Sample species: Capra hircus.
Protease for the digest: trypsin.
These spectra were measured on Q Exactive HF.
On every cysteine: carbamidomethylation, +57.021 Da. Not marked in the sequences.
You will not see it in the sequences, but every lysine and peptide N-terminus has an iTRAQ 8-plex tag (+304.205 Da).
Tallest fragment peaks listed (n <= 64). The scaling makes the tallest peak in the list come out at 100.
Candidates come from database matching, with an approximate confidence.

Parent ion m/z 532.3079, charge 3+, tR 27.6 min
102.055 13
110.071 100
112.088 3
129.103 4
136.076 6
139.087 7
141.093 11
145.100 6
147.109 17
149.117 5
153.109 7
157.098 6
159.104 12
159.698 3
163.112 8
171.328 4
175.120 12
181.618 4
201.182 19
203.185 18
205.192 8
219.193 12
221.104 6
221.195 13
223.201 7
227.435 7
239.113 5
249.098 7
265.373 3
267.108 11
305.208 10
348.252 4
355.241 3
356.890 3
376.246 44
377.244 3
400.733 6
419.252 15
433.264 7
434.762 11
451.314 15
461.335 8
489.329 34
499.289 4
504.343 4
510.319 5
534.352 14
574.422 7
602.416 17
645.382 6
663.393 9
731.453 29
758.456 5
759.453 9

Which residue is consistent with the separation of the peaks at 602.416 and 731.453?
The interval measures 129.037 and matches glutamate (E), residue mass 129.043.

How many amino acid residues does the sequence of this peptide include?
Residues: 8.

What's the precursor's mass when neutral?
Take the m/z, subtract 1.00728, multiply what remains by 3, and you get 1593.902 Da.

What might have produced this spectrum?
ALIEHEM(+15.99)K, confident, 99%

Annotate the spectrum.
451.314 = y1 +K; 376.246 = b1 +A; 489.329 = b2 +L; 602.416 = b3 +I; 731.453 = b4 +E; 434.762 = b5++ +H; 534.352 = y2-CH4SO; 663.393 = y3-CH4SO; 348.252 = a1; 461.335 = a2; 574.422 = a3; 239.113 = int. EH-CO; 249.098 = int. EH-H2O; 267.108 = int. EH; 102.055 = imm. E; 110.071 = imm. H; 305.208 = tag ion

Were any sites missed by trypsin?
Zero missed sites.

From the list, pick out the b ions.
b1, b2, b3, b4 and b5.

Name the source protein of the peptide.
palmitoyl-protein hydrolase (A0A8C2RRF8), residues 85 to 92; the same sequence is also encoded elsewhere (other genes: 6).

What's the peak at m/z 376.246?
That peak, m/z 376.246, is b1: the first residue (A), charge 1+.